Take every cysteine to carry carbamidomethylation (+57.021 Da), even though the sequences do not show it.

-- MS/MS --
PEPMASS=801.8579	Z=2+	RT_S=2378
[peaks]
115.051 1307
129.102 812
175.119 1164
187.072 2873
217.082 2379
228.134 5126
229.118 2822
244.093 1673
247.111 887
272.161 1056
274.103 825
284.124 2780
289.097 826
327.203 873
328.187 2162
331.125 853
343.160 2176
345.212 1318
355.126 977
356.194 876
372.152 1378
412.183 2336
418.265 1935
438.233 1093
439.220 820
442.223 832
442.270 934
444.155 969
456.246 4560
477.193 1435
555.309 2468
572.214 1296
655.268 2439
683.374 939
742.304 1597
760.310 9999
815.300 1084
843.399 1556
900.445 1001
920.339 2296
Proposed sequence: LDVQVQCPGEQGGES
Confidence in the match: confident, 99%
Alternatives: -
Elemental formula: C64H103N19O27S
Calculated monoisotopic mass: 1601.6992 Da
Matched intensity: 79%
Source protein: General secretion pathway protein L (MXAN_2504, Q1D9F0)
Location: 519-533
Taxon: Myxococcus xanthus
Neutral mass: 1601.701 Da
Ions assigned: 760.310 is y8, 228.134 is int VQ, 456.246 is b4, 187.072 is int GE, 229.118 is b2, 284.124 is int PGE, 555.309 is b5, 217.082 is y2-H2O, 412.183 is int PGEQ, 920.339 is y9, 343.160 is int DVQ, 328.187 is b3, 244.093 is int GGE, 742.304 is y8-H2O, 843.399 is b7, 477.193 is y5, 372.152 is int GEQG, 115.051 is int GG, 438.233 is b4-H2O, 444.155 is int CPGE, 683.374 is b6, 356.194 is int QVQ, 327.203 is int VQV, 331.125 is y4-H2O, 289.097 is int QC, 274.103 is y3-H2O, 439.220 is b4-NH3

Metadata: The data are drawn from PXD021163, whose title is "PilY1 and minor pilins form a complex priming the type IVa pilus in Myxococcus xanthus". Taxonomy: Myxococcus xanthus DK 1622. For digestion, trypsin was used. Spectra from Q Exactive.